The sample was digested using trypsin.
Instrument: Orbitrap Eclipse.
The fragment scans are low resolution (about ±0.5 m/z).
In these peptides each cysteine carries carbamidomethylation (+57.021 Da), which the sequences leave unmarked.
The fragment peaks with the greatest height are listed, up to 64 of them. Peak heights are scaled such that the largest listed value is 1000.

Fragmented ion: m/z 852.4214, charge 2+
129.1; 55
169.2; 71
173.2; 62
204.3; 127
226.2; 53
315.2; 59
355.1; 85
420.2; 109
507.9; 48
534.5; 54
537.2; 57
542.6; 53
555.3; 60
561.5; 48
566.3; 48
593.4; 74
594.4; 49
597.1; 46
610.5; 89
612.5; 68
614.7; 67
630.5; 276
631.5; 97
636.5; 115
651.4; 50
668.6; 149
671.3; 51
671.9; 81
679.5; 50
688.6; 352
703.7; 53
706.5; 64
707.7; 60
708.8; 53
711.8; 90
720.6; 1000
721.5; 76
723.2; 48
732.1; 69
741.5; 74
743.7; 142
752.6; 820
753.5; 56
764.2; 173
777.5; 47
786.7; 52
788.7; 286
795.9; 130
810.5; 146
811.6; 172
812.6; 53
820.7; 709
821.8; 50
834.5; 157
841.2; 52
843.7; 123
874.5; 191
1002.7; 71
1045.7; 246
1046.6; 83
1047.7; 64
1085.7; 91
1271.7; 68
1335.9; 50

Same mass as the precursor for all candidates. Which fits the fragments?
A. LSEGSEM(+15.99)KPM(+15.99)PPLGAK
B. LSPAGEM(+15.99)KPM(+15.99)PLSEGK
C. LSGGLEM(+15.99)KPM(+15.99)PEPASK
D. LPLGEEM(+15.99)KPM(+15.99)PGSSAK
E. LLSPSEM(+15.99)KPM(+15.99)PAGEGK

Best fit: B
In terms of matched b and y ions, the counts are 5 for A, 12 for B, 4 for C, 3 for D and 2 for E.

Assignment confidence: confident, 99%
Fragment annotation: y2 (204.3) | y4 (420.2) | y6 (630.5) | y7 (777.5) | y8 (874.5) | y9 (1002.7) | y12 (1335.9) | y12 2+ (668.6) | y14 2+ (752.6) | y15 2+ (795.9) | b6 (555.3) | y1-H2O (129.1) | y3-H2O (315.2) | y6-H2O (612.5) | y14-H2O 2+ (743.7) | b6-H2O (537.2) | a2 (173.2) | precursor-H2O 2+ (843.7) | y6 isotope (631.5)